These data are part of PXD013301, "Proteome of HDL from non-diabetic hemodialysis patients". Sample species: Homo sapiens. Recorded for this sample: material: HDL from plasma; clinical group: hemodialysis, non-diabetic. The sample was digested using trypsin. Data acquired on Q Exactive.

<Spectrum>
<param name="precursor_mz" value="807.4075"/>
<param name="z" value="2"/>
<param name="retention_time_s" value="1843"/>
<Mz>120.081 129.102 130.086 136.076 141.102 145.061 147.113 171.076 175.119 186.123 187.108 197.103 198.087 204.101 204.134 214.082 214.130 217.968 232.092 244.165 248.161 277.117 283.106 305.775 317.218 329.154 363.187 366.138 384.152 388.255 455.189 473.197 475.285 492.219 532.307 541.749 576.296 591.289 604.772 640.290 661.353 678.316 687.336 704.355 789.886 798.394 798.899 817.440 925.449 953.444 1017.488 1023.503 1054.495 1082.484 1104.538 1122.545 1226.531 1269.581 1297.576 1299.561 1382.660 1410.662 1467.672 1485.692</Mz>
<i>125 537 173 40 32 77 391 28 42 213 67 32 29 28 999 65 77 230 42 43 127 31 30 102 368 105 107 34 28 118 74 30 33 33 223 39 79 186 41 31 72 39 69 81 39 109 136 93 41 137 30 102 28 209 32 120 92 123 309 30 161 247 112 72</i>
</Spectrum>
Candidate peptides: {"GRDYVSQFEGSALGK": "90%"}
Modified residues: none
Theoretical neutral mass: 1612.7845 Da
Error: +9.9 ppm
Cleavages seen: 12 of 14
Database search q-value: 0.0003
Species: Homo sapiens
Precursor neutral mass: 1612.800 Da
Assignments: imm(F) 120.081, y_1-H2O 129.102, y_1-NH3 130.086, imm(Y) 136.076, int GS 145.061, y_1 147.113, y_2-H2O 186.123, y_2-NH3 187.108, b_2-NH3 197.103, y_2 204.134, b_2 214.130, int FE 277.117, y_3 317.218, b_3 329.154, y_4 388.255, y_5 475.285, b_4 492.219, y_6 532.307, b_9 2+ 541.749, b_5 591.289, b_11-H2O 2+ 604.772, b_12-H2O 2+ 640.290, y_7 661.353, b_6 678.316, parent-H2O 2+ 798.394, parent-H2O 2+ iso1 798.899, a_8 925.449, b_8 953.444, y_10 1023.503, a_9 1054.495, b_9 1082.484, b_11 1226.531, a_12 1269.581, b_12 1297.576, y_13-H2O 1382.660, b_13 1410.662, b_14 1467.672